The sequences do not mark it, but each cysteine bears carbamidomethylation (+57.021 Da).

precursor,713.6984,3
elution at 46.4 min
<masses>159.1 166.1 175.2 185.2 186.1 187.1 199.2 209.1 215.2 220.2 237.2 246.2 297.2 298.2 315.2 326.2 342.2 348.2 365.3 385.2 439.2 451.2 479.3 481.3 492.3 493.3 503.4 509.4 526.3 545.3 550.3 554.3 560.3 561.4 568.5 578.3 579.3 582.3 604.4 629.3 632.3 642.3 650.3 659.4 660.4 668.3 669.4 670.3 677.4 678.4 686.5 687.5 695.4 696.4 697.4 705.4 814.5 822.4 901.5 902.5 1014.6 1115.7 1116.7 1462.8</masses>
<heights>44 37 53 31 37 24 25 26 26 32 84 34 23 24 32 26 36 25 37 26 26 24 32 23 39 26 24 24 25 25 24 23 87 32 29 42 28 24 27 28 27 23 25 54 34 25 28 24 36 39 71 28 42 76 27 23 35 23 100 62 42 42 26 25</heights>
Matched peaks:
- y1 +R, 175.2
- y4 +GIF, 492.3
- y5 +H, 629.3
- y5^2, 315.2
- y6 +G, 686.5
- y7 +Q, 814.5
- y8 +S, 901.5
- y9 +I, 1014.6
- y10 +T, 1115.7
- y13 +ESM, 1462.8
- b2 +VH, 237.2
- b3 +Q, 365.3
- b4 +N, 479.3
- b5 +V, 578.3
- b6 +V, 677.4
- y6-18, 668.3
- y6-17, 669.4
- b3-17, 348.2
- b5-18, 560.3
- b6-18, 659.4
- a2, 209.1
- y8^2 or a4, 451.2
- a5 or b15^3, 550.3
- b10-18^2 or y15^3, 554.3
- b5-18 isotope, 561.4
- y6 isotope, 687.5
- y8 isotope, 902.5
- y10 isotope, 1116.7
Peptide call: VHQNVVESMTISQGHGIFR
Conf.: near certain, 99%
Molecular formula: C92H147N29O28S; Calculated monoisotopic mass: 2138.0691 Da; Intensity explained: 52%; Cleavages seen: 13 of 18; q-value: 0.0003; Residues whose order the peaks leave open: V1-H2, E7-M9, G16-F18

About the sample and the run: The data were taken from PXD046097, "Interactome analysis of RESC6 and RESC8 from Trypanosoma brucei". Sample: Trypanosoma brucei. The study asks how the organizer protein RESC14 shapes protein interactions within the RNA editing substrate binding complex in Trypanosoma brucei mitochondria. RESC6 and RESC8 were TurboID-tagged in a RESC14 RNAi background, biotinylated mitochondrial proteins were pulled down with streptavidin, and the parental 29-13 cells served as the negative control. Recorded for this sample: strain: procyclic form 29-13; material: mitochondrial extract; extract: streptavidin pulldown of biotinylated proteins; genotype: RESC6-TurboID, RESC14 RNAi. The peptides come from proteins digested with trypsin. Instrument and fragmentation method: Orbitrap Fusion Lumos, HCD. Low-resolution MS/MS; allow 0.5 m/z on fragment masses.